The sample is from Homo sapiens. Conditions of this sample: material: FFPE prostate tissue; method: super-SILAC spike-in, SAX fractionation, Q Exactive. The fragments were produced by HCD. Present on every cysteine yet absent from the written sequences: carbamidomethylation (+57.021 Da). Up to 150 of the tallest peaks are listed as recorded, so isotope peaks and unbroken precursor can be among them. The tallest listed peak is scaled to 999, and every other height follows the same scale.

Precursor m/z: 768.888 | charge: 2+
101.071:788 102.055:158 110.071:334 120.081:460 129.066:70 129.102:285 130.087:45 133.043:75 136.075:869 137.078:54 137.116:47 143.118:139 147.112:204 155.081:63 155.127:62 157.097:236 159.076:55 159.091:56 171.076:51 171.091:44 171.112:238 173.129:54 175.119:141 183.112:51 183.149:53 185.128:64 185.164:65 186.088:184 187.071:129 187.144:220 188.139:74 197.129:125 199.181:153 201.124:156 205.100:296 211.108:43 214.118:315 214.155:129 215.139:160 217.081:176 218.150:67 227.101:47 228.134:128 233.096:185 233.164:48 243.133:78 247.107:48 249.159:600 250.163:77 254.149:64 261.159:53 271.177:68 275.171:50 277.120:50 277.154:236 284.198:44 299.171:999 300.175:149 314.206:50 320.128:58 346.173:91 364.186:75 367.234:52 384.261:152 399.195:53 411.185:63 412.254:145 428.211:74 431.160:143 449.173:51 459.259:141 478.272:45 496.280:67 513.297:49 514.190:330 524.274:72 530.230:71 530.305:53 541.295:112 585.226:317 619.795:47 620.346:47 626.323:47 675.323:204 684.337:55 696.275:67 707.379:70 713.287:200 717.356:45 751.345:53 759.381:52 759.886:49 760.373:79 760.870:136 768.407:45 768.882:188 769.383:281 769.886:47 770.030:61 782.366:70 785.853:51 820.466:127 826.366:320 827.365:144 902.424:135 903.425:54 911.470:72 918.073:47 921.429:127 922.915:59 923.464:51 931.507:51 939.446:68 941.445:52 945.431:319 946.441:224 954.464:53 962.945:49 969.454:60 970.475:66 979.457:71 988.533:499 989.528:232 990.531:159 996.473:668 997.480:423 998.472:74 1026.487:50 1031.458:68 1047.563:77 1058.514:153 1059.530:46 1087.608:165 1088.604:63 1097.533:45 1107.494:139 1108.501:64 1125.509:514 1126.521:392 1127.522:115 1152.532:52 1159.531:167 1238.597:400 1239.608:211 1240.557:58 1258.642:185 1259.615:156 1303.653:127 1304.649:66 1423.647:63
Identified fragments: [(101.071, "imm. Q"), (102.055, "imm. E"), (110.071, "imm. H"), (143.118, "a(2)"), (171.112, "b(2)"), (187.071, "y(2)-H2O"), (271.177, "a(3)"), (284.198, "internal GLL"), (299.171, "b(3)"), (300.175, "b(3) 13C"), (384.261, "a(4)"), (412.254, "b(4)"), (428.211, "internal GQLE"), (514.190, "y(5)"), (524.274, "b(5)-NH3"), (541.295, "b(5)"), (585.226, "y(6)"), (619.795, "y(12)++"), (675.323, "y(13)-NH3++"), (713.287, "y(7)"), (760.373, "parent-NH3++"), (760.870, "parent-NH3++ 13C"), (768.882, "parent++"), (769.383, "parent++ 13C"), (769.886, "parent++ 13C2"), (826.366, "y(8)"), (827.365, "y(8) 13C"), (921.429, "y(9)-H2O"), (939.446, "y(9)"), (979.457, "y(10)-NH3"), (996.473, "y(10)"), (997.480, "y(10) 13C"), (1107.494, "y(11)-H2O"), (1108.501, "y(11)-H2O 13C"), (1125.509, "y(11)"), (1126.521, "y(11) 13C"), (1127.522, "y(11) 13C2"), (1238.597, "y(12)"), (1239.608, "y(12) 13C")]
Putative peptide: LGQLEGLLQAHGDEG
Chance of being right: 99%
Molecular formula: C65H105N19O24; Explained intensity: 42%; Bonds covered: 9 of 14; Source protein: EMILIN-1 (EMILIN1, Q9Y6C2); Organism: Homo sapiens; Observed mass: 1535.761 Da